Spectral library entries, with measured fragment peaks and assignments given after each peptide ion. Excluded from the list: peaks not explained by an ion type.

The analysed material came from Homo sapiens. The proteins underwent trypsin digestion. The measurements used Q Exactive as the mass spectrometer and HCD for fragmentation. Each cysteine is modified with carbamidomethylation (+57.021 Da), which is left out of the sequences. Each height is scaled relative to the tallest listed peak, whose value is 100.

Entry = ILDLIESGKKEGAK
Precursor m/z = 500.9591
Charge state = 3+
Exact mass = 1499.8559
m/z (Th)	INTENSITY %	Annotation
129.102	28.3	y1-H2O+
130.086	8.4	y1-NH3+
147.112	15.0	y1+
199.180	100.0	a2+
201.123	43.0	y2-NH3+
215.139	6.8	internal IE-CO
227.175	26.6	b2+
229.118	52.1	internal LD
243.133	10.9	internal IE
275.171	10.7	y3+
314.206	4.7	a3+
342.202	44.8	b3+
402.732	12.8	y8++
404.213	10.1	y4+
458.247	15.1	y9-H2O++
467.253	16.0	y9++
471.244	7.7	internal DLIE
514.790	6.7	y10-H2O++
523.794	37.1	y10++
532.307	15.4	y5+
580.336	25.8	y11++
628.843	13.2	y12-H2O++
637.849	88.2	y12++
685.387	7.0	y13-H2O++
694.391	50.3	y13++
717.423	20.1	y7+
786.444	6.4	y8-H2O+
804.455	63.2	y8+
915.487	24.5	y9-H2O+
933.497	89.5	y9+
1046.581	32.6	y10+
END
How sure: 0.99

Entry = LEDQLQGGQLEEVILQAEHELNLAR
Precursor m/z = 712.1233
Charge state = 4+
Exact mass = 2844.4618
m/z (Th)	INTENSITY %	Annotation
101.071	30.7	immonium Q
102.055	19.3	immonium E
175.119	14.4	y1+
186.087	14.0	internal QG
215.139	28.6	a2+
229.118	15.6	internal EV
242.149	20.0	internal QL
243.108	29.0	internal QGG
243.133	45.5	b2+
244.092	20.5	internal DQ
259.092	18.9	internal EE
358.159	27.1	b3+
471.245	13.9	internal LEEV
473.282	14.5	y4+
485.233	14.7	internal DQLQ
486.216	34.8	b4+
526.776	19.5	y9++
581.800	20.7	y10-H2O++
582.294	35.1	y10-NH3++
586.365	21.7	y5+
590.805	31.2	y10++
599.302	31.2	b5+
647.347	100.0	y11++
703.888	82.5	y12++
715.407	24.2	y6+
727.360	28.4	b6+
753.423	59.6	y13++
808.939	16.0	y14-H2O++
817.943	73.8	y14++
841.403	16.4	b8+
852.465	52.4	y7+
873.459	14.0	y15-H2O++
882.465	73.3	y15++
939.005	34.0	y16++
969.460	33.4	b9+
981.509	39.2	y8+
1052.545	73.9	y9+
1180.603	50.9	y10+
1293.687	41.5	y11+
1406.774	14.6	y12+
END
How sure: 0.99